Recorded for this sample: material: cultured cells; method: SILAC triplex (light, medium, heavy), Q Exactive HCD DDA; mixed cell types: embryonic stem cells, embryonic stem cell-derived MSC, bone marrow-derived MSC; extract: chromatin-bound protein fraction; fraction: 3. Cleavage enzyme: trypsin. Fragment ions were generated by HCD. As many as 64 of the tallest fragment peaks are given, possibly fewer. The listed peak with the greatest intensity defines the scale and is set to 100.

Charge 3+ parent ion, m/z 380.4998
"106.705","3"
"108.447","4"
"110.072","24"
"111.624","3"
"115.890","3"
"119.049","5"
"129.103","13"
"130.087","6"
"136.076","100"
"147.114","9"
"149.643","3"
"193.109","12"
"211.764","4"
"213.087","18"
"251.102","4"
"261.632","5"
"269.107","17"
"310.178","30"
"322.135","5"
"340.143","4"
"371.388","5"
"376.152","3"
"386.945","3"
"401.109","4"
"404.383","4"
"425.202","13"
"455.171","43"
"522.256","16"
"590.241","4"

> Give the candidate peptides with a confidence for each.
HMADYPDYK [0.99]

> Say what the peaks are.
- immonium H, 110.072
- y1-H2O+, 129.103
- y1-NH3+, 130.087
- immonium Y, 136.076
- y1+, 147.114
- int PD, 213.087
- y4++, 261.632
- b2+, 269.107
- y2+, 310.178
- b3-H2O+, 322.135
- b3+, 340.143
- int DYP, 376.152
- y3+, 425.202
- b4+, 455.171
- y4+, 522.256

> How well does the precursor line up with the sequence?
Error +1.9 ppm vs. calculated m/z 380.4991.

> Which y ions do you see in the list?
y1, y2, y3 and y4.

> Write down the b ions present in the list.
b2, b3 and b4.